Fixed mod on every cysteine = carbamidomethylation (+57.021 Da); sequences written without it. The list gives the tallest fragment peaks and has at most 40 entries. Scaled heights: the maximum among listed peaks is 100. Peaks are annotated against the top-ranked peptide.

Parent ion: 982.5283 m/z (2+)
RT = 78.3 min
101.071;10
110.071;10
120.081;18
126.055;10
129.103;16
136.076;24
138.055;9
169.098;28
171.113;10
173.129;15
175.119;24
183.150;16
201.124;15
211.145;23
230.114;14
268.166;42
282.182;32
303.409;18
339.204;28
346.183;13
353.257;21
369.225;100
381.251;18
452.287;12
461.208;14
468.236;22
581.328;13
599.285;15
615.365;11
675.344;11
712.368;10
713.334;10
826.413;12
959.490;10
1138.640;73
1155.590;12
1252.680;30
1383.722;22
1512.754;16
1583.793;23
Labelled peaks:
y1 175.119
y3 369.225
y5 615.365
y10 1138.640
y11 1252.680
y12 1383.722
y13 1512.754
y14 1583.793
b2 211.145
b3 282.182
b4 381.251
b5 452.287
b6 581.328
b7 712.368
b8 826.413
a2 183.150
a4 353.257
internal-PA 169.098
internal-AV 171.113
internal-PAV 268.166
internal-PAVA 339.204
internal-PAVAEM 599.285
immonium F 120.081
Best hit: IPAVAEMNPNVNVFVPPR
ID confidence: 0.99
Modifications: none
Formula: C89H142N24O24S
Calculated monoisotopic mass: 1963.0350 Da
Precursor mass error: +3.6 ppm
Protein match: Immunoglobulin heavy constant mu (Ighm, P01872)
Peptide ends: one end was not made by the enzyme
Order taken from the database: I1-P2, P9-V13, F14-V15

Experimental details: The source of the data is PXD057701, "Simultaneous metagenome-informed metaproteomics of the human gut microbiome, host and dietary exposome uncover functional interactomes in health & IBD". The study covers Homo sapiens and Mus musculus. Peptides were produced with trypsin as the protease. The spectra were recorded with HCD fragmentation.